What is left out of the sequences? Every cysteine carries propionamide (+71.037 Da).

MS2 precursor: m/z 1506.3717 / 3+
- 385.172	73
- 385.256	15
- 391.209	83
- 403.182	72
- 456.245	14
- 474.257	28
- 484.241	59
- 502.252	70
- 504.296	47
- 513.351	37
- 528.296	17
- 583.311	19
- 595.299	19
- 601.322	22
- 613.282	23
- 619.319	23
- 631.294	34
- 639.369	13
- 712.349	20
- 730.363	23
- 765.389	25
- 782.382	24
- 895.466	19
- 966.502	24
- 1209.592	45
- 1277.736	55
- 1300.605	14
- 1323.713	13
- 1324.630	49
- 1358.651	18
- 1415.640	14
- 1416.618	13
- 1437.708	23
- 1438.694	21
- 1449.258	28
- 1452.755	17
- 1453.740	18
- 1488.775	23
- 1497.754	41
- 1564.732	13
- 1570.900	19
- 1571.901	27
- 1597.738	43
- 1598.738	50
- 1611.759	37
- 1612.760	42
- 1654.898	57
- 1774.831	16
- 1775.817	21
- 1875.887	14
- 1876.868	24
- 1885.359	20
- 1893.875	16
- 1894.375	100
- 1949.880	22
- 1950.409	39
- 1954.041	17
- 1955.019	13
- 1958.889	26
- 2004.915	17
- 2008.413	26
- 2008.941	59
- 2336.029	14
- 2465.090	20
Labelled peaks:
1612.760: y(13)+
1775.817: y(14)+ +Y
1876.868: y(15)+ +T
2336.029: y(19)+
2465.090: y(20)+ +E
1564.732: y(26)++
1894.375: y(32)++
1958.889: y(33)++ +E
2008.413: y(34)++ +V
403.182: b(4)+
502.252: b(5)+ +V
601.322: b(6)+ +V
730.363: b(7)+ +E
1885.359: y(32)-H2O++
1949.880: y(33)-H2O++
1950.409: y(33)-NH3++
385.172: b(4)-H2O+
484.241: b(5)-H2O+
583.311: b(6)-H2O+
712.349: b(7)-H2O+
474.257: a(5)+
456.245: internal LVEN
Leading candidate: VSDTVVEPYNATLSVHQLVENTDETYSIDN[Ammonia-loss]EALYDICFR
Reliability: 30%
Not ruled out: -
Measured neutral mass: 4516.093 Da

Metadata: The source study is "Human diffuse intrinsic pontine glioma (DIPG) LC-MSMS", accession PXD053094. Organism of origin: Homo sapiens. Recorded for this sample: material: anti-Flag immunoprecipitate from whole-cell lysate; extract: Flag affinity pull-down, SDS-PAGE gel bands. The enzyme used for digestion was trypsin. Peptides were fragmented with HCD and the spectra were recorded on Q Exactive HF.